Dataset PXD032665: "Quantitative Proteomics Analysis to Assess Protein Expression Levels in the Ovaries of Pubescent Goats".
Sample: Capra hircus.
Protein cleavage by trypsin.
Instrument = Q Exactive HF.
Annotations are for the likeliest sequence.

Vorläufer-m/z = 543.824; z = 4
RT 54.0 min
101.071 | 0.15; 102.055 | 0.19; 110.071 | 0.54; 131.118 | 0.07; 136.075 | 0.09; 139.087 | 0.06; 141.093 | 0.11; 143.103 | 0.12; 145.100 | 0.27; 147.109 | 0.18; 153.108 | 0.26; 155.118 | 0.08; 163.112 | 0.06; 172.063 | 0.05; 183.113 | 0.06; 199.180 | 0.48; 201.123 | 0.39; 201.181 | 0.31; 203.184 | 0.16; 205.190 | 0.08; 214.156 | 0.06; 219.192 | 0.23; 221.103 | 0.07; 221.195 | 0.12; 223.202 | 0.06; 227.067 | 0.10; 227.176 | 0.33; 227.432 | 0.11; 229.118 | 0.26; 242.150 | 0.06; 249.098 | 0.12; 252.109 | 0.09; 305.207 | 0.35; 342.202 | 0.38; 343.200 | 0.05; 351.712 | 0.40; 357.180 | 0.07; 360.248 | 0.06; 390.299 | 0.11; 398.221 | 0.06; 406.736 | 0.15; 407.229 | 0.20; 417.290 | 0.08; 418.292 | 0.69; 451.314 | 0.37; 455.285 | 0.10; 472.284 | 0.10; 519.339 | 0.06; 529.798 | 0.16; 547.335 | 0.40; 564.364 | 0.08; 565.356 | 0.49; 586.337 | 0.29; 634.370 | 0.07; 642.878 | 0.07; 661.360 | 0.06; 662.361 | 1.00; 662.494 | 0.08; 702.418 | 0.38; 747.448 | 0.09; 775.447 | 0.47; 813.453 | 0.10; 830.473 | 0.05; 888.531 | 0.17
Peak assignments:
mz,ion
451.31,y_1
565.36,y_2
702.42,y_3
351.71,y_3++
830.47,y_4
472.28,y_5++
529.80,y_6++
586.34,y_7++
642.88,y_8++
418.29,b_1
547.34,b_2
662.36,b_3
775.45,b_4
888.53,b_5
343.20,y_3-NH3++
813.45,y_4-NH3
407.23,y_4-NH3++
747.45,y_10-NH3++
390.30,a_1
519.34,a_2
634.37,a_3
199.18,int LL-CO
201.12,int N(+0.98)L-CO
227.18,int LL
229.12,int N(+0.98)L
242.15,int LQ
252.11,int HN
342.20,int N(+0.98)LL
455.29,int N(+0.98)LLL
101.07,imm Q
102.06,imm E
110.07,imm H
Peptide: (+304.21)-LEN(+0.98)LLLLDLQHNK(+304.21), probability 0.99
Mods: an iTRAQ 8-plex tag on the N-terminus, deamidation on N3 and an iTRAQ 8-plex tag on K13; Elemental formula: C84[13C]14H166N24[15N]2O28; Calculated monoisotopic mass: 2171.2775 Da; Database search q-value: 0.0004; Source protein: Proline and arginine rich end leucine rich repeat protein (PRELP, A0A8C2R371); Location: 235-247; Observed mass: 2171.267 Da; Order not fixed by the main ion series: none